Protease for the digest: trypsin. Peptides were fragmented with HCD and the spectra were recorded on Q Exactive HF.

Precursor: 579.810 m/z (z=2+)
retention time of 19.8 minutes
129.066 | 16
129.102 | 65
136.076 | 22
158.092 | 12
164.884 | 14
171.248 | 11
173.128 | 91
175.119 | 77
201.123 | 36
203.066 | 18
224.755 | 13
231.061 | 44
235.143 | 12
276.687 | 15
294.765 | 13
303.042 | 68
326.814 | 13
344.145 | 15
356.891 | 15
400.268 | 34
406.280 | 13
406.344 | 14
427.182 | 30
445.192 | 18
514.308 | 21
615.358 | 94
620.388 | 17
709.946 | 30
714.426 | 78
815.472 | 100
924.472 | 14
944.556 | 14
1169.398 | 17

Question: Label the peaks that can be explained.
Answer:
mz,ion
175.12,y1
400.27,y3
514.31,y4
615.36,y5
714.43,y6
815.47,y7
231.06,b2
344.15,b3
445.19,b4
158.09,y1-NH3
427.18,b4-H2O
203.07,a2
173.13,int. TV-CO
201.12,int. TV

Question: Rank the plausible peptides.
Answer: DDLTVTNPKR
Confidence: almost certain, 99%

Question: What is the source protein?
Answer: Gamma-enolase (ENO2, P09104), residues 318 to 327; the same sequence is also encoded elsewhere (other genes: 3).

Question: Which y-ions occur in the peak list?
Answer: y1, y3, y4, y5, y6 and y7.

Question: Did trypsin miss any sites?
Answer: After K9; 1 in total.

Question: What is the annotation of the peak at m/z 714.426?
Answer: m/z 714.426 is identified as y6, representing the last 6 residues (VTNPKR), charge 1+.